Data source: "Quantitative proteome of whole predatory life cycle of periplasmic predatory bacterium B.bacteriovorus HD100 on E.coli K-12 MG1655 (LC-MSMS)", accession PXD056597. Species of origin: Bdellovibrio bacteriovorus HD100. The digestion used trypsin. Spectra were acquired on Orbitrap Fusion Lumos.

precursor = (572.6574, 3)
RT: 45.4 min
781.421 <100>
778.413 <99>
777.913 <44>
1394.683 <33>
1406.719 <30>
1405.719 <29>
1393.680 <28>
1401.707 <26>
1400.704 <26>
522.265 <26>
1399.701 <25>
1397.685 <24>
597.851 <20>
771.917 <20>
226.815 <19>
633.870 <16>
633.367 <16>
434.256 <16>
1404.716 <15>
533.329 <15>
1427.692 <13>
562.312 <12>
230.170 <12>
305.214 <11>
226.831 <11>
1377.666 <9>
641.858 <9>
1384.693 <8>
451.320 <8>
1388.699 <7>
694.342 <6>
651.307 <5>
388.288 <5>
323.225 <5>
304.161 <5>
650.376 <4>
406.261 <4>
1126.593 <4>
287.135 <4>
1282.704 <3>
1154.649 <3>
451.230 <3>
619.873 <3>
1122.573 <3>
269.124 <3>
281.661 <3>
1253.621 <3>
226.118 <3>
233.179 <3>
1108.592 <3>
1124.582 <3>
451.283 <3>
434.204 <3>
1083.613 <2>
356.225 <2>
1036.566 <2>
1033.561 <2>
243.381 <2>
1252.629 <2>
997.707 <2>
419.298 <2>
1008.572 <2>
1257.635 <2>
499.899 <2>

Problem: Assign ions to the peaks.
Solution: y2 = 304.161; y3 = 451.230; y3²⁺ = 226.118; y4 = 522.265; y5 = 651.307; y6 = 1083.613; y7 = 1154.649; y8 = 1282.704; y8²⁺ = 641.858; b1 = 434.256; b2 = 562.312; b4²⁺ = 533.329; b5²⁺ = 597.851; b6²⁺ = 633.367; y2-NH3 = 287.135; y3-NH3 = 434.204; a1 = 406.261; intact tag = 305.214; b6²⁺ iso1 = 633.870

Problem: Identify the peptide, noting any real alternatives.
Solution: [TMTpro]-EQAK[TMTpro]EAFER (99%)

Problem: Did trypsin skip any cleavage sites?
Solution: Missed after K4; count 1.

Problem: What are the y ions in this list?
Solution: y2, y3, y4, y5, y6, y7 and y8.

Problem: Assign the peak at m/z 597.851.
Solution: You are looking at b5²⁺ at m/z 597.851, which corresponds to the first 5 residues (EQAKE), charge 2+.

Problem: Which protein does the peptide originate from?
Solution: Large ribosomal subunit protein uL16 (rplP, Q6MJ21), residues 112 to 120.